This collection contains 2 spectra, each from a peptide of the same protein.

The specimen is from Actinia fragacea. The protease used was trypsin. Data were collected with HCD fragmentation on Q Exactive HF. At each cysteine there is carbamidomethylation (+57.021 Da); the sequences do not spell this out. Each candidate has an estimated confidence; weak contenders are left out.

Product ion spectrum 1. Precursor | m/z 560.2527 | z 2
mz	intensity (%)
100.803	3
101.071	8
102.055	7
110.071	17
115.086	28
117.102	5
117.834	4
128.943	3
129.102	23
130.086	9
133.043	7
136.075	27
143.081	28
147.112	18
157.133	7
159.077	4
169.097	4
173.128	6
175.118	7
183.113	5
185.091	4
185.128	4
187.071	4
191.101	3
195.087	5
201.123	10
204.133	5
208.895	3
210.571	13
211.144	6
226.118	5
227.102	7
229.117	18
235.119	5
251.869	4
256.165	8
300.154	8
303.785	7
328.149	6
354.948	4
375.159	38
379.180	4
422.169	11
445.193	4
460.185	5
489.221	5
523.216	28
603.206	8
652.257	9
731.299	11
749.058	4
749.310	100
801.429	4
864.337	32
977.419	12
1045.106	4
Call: AAIDPETCDK [0.99]
What each peak is:
- 749.310: y6
- 375.159: y6²⁺
- 864.337: y7
- 523.216: y4
- 143.081: b2
- 115.086: a2
- 129.102: y1-H2O
- 147.112: y1
- 229.117: internal-ID
- 977.419: y8
- 422.169: y3
- 731.299: y6-H2O
- 201.123: internal-ID-CO
- 130.086: y1-NH3
- 652.257: y5
- 603.206: internal-PETCD
- 300.154: internal-AID
- 256.165: b3
- 157.133: internal-AI-CO
- 102.055: imm(E)
- 227.102: internal-PE
- 133.043: imm(C(cam))
- 328.149: internal-PET
- 185.128: internal-AI

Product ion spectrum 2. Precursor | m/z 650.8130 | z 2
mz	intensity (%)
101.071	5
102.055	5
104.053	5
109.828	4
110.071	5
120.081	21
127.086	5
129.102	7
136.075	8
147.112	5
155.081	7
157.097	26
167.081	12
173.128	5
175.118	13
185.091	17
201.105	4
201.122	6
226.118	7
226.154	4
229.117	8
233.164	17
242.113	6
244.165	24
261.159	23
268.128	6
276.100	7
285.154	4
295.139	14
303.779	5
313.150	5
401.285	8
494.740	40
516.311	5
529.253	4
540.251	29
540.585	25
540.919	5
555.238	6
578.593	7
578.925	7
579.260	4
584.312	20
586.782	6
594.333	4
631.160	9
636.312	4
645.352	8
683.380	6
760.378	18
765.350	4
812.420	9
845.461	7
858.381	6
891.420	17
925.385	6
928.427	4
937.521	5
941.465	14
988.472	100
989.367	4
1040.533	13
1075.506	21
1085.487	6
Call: AGPSPMDEDILR [0.99]
What each peak is:
- 988.472: y8
- 494.740: y8²⁺
- 1075.506: y9
- 760.378: y6
- 891.420: y7
- 295.139: b4-H2O
- 175.118: y1
- 401.285: y3
- 645.352: y5
- 226.118: b3
- 586.782: y10²⁺
- 242.113: internal-GPS
- 313.150: b4
- 516.311: y4
- 104.053: imm(M)
- 102.055: imm(E)
- 101.071: a2
- 529.253: y9-H2O²⁺
- 285.154: a4

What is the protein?
Nesprin-1-like (LOC116308019, A0A6P8J3K3, Actinia tenebrosa).